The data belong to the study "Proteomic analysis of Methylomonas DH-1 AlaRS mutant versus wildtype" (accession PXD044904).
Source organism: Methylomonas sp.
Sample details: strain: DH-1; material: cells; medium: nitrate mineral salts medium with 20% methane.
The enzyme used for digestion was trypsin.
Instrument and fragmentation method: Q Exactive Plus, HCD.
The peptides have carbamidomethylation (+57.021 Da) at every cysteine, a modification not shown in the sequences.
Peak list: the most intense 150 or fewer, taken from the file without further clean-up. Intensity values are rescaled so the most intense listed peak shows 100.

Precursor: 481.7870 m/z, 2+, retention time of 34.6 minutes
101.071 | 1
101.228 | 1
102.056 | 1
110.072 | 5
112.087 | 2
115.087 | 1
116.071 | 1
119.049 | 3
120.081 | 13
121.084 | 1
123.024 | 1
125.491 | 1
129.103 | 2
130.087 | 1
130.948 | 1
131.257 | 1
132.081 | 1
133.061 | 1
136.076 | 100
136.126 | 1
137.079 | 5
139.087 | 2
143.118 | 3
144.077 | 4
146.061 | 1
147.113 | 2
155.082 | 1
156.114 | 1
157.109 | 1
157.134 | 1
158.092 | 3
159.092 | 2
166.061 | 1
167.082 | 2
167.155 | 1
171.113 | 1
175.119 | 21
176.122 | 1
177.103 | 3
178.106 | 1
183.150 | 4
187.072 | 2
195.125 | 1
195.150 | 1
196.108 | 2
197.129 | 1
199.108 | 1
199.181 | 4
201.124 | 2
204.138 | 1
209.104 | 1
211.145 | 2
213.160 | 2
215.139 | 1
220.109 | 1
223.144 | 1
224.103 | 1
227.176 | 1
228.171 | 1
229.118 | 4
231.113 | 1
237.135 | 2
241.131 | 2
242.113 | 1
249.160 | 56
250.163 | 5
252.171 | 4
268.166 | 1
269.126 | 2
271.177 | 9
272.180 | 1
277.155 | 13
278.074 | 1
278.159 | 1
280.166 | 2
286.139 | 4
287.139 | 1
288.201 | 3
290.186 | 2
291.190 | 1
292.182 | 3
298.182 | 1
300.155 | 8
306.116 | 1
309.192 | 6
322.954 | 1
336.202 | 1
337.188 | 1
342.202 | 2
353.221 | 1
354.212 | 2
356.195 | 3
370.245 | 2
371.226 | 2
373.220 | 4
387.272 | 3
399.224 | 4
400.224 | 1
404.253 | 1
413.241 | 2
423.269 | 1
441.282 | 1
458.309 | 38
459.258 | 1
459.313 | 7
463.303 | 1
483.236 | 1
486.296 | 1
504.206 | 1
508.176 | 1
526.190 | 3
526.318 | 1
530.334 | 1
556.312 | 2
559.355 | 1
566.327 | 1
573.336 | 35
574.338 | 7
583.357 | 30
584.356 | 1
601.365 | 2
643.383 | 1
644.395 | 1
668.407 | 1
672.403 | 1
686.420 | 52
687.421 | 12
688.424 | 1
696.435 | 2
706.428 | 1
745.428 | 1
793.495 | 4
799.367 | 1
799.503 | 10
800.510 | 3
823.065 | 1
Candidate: YLIDAVLR
Probability correct: 0.99
Theoretical neutral mass: 961.5597 Da
Error: -0.2 ppm
Share of listed intensity explained: 71%
Bond coverage: 7 of 7
Precursor neutral mass: 961.559 Da
Labelled peaks:
R-NH3 immonium	112.087
Y immonium	136.076
Y immonium M+1	137.079
internal AV-CO	143.118
y1-H2O	157.109
y1-NH3	158.092
internal AV	171.113
y1	175.119
y1 M+1	176.122
internal DA	187.072
internal LI-CO	199.181
internal ID-CO	201.124
internal VL	213.160
internal LI	227.176
internal ID	229.118
a2	249.160
a2 M+1	250.163
y2-NH3	271.177
y2-NH3 M+1	272.180
b2	277.155
b2 M+1	278.159
internal DAV	286.139
y2	288.201
internal IDA	300.155
internal LID	342.202
y3-NH3	370.245
y3	387.272
internal IDAV	399.224
internal IDAV M+1	400.224
internal LIDA	413.241
y4-NH3	441.282
y4	458.309
y4 M+1	459.313
y5-NH3	556.312
y5	573.336
y5 M+1	574.338
y6-H2O	668.407
y6	686.420
y6 M+1	687.421
y6 M+2	688.424
y7	799.503
y7 M+1	800.510